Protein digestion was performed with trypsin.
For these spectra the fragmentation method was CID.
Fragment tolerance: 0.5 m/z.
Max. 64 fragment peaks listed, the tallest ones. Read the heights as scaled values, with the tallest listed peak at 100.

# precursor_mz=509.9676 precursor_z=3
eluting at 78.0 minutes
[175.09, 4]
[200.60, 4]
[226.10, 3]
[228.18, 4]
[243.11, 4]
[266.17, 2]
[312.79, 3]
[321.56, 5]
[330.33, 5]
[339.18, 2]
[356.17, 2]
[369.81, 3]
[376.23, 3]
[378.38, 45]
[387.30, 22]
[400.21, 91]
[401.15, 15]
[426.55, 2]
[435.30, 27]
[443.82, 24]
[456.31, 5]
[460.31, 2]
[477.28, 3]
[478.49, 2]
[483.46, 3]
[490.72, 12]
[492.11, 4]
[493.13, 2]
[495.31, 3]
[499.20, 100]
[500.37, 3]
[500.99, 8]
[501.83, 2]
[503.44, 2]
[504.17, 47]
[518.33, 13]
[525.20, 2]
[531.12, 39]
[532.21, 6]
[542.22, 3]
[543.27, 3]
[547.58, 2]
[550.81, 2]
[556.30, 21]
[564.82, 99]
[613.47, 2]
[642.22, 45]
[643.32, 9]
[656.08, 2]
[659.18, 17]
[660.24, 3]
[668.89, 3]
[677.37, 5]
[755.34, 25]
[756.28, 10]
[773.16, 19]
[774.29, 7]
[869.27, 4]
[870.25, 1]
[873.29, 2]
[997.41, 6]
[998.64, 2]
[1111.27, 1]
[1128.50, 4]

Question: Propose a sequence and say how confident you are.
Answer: [TMT6plex]-LLSVLNQMPQR
Estimated probability: 99%
Competing matches: none in contention

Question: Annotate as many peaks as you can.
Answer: 175.09 [y1] | 200.60 [y3++] | 266.17 [y4++] | 330.33 [y5++] | 378.38 [b5++] | 387.30 [y6++] | 400.21 [y3] | 401.15 [y3 iso1] | 435.30 [b6++] | 443.82 [y7++] | 456.31 [b2] | 490.72 [b7-H2O++ or b7-NH3++] | 499.20 [b7++] | 504.17 [parent-H2O+++] | 531.12 [y4] | 532.21 [y4 iso1] | 556.30 [b8-H2O++ or b8-NH3++] | 564.82 [b8++] | 642.22 [b4] | 643.32 [b4 iso1] | 659.18 [y5] | 660.24 [y5 iso1] | 677.37 [b10++] | 755.34 [b5] | 756.28 [b5 iso1] | 773.16 [y6] | 774.29 [y6 iso1] | 997.41 [b7] | 1128.50 [b8]

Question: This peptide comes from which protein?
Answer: Neurobeachin (Nbea, Q9EPN1), residues 206 to 216.

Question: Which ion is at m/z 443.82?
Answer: Ion y7++ is the peak at m/z 443.82: the last 7 residues (LNQMPQR), charge 2+.

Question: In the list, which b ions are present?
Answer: b2, b4, b5, b6, b7, b8 and b10.